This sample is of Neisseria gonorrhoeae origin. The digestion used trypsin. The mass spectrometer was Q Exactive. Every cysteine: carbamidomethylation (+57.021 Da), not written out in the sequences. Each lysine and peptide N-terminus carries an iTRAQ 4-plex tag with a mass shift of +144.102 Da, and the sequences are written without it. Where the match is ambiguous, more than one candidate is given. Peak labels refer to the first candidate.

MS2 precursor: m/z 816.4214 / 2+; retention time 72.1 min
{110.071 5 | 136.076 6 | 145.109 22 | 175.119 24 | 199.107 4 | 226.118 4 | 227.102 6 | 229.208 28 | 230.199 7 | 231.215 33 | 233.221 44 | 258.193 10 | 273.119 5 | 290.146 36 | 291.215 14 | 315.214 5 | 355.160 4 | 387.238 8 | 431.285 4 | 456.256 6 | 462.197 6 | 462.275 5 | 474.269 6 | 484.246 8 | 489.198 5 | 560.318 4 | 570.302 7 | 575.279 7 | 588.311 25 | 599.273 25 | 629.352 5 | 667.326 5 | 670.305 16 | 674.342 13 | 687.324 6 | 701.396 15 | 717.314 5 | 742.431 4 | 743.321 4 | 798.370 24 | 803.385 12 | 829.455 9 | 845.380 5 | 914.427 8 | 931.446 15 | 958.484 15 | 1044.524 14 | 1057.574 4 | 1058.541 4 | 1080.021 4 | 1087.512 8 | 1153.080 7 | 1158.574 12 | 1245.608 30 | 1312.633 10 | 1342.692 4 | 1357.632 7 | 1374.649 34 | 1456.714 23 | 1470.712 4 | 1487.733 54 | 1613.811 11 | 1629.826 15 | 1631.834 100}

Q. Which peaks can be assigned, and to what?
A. 175.119 -> y1 +R; 290.146 -> y2 +D; 462.197 -> y4 +GD; 575.279 -> y5 +L; 674.342 -> y6 +V; 803.385 -> y7 +E; 931.446 -> y8 +Q; 1044.524 -> y9 +L; 1158.574 -> y10 +N; 1245.608 -> y11 +S; 1374.649 -> y12 +E; 258.193 -> b1 +L; 387.238 -> b2 +E; 474.269 -> b3 +S; 588.311 -> b4 +N; 701.396 -> b5 +L; 829.455 -> b6 +Q; 958.484 -> b7 +E; 1057.574 -> b8 +V; 1342.692 -> b11 +LGD; 273.119 -> y2-NH3; 914.427 -> y8-NH3; 1357.632 -> y12-NH3; 456.256 -> b3-H2O; 570.302 -> b4-H2O; 230.199 -> a1; 560.318 -> a4; 1631.834 -> parent; 145.109 -> cleaved tag

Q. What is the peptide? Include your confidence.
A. LESNLQEVLGDDR [99%]

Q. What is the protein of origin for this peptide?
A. Thioredoxin reductase (trxB, A0A1D3HW00), residues 202 to 214 (not unique: other genes encoding it, 1).

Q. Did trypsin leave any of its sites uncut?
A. Zero.

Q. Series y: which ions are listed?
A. y1, y2, y4, y5, y6, y7, y8, y9, y10, y11 and y12.